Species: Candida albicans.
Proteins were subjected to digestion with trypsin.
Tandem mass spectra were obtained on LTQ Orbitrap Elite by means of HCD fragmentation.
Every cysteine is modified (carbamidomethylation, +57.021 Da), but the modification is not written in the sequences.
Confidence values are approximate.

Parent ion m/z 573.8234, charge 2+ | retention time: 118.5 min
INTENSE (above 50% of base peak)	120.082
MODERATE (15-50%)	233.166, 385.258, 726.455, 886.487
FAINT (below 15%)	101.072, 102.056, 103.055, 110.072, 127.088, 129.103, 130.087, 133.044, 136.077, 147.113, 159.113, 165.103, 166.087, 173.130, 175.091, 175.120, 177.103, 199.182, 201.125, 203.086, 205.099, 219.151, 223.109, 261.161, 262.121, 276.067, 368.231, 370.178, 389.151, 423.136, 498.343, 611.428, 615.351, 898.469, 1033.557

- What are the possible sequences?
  {"LFCDIIPLR": "99%"}

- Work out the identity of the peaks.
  {"Imm-F": 120.08, "Imm-C(cam)": 133.04, "y1": 175.12, "a2": 233.17, "b2": 261.16, "internal CD": 276.07, "y3-NH3": 368.23, "y3": 385.26, "internal CDI": 389.15, "internal FCD": 423.14, "y4": 498.34, "y5": 611.43, "y6": 726.46, "y7": 886.49, "y8": 1033.56}

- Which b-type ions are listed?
  b2.

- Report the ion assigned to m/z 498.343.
  The signal at m/z 498.343 is annotated y4: the last 4 residues (IPLR), charge 1+.

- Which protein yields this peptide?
  ATP-dependent permease (ADP1, A0A1D8PT53), residues 864 to 872.

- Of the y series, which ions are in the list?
  y1, y3, y4, y5, y6, y7 and y8.